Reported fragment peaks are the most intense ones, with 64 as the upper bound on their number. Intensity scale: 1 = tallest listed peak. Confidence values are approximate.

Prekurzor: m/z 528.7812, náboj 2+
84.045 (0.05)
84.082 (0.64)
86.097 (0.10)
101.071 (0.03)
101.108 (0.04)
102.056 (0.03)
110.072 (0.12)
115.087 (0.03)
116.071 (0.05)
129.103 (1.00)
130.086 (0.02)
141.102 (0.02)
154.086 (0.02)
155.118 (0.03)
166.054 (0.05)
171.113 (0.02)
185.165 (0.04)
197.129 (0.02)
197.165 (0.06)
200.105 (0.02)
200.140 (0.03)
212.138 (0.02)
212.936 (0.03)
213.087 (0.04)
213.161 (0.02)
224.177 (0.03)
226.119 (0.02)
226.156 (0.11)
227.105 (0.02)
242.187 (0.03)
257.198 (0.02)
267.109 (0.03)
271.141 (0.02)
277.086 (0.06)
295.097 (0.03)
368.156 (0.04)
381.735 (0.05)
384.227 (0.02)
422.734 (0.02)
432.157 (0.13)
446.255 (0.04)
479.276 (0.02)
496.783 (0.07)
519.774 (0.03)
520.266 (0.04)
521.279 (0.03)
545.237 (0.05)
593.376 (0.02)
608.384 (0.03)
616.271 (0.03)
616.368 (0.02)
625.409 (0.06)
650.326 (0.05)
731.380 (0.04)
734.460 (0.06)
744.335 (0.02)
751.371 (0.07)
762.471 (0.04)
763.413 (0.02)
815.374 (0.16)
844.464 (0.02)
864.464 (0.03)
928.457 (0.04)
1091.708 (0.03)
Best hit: KLAQALHEM[+15.9949] - very strong, 99%
Modifications: oxidation on M9
Calculated mass: 1055.5434 Da
Precursor neutral mass: 1055.548 Da
Residues whose order the peaks leave open: none
Peaks accounted for:
- 84.082: immonium K-NH3
- 815.374: y(7)
- 432.157: y(3)
- 110.072: immonium H
- 86.097: immonium L/I
- 496.783: prec-CH4SO^2
- 751.371: y(7)-CH4SO
- 277.086: y(2)-H2O
- 625.409: b(6)
- 545.237: y(4)
- 84.045: immonium E-H2O
- 381.735: b(7)^2
- 166.054: y(1)
- 368.156: y(3)-CH4SO
- 928.457: y(8)
- 762.471: b(7)
- 446.255: b(8)^2
- 101.108: a(1)
- 520.266: prec-NH3^2
- 102.056: immonium E
- 616.271: y(5)
- 242.187: b(2)
- 864.464: y(8)-CH4SO
- 519.774: prec-H2O^2
- 295.097: y(2)
- 101.071: immonium Q
- 224.177: b(2)-H2O
- 608.384: b(6)-NH3
- 744.335: y(6)
- 384.227: internal LAQA
- 271.141: internal AQA
- 212.138: b(4)-H2O^2

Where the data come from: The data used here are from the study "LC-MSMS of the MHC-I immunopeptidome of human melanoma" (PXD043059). The sample was taken from Homo sapiens. Recorded for this sample: extract: MHC class I immunoprecipitated peptides. Enzyme: none (no digestion step). Which instrument? orbitrap.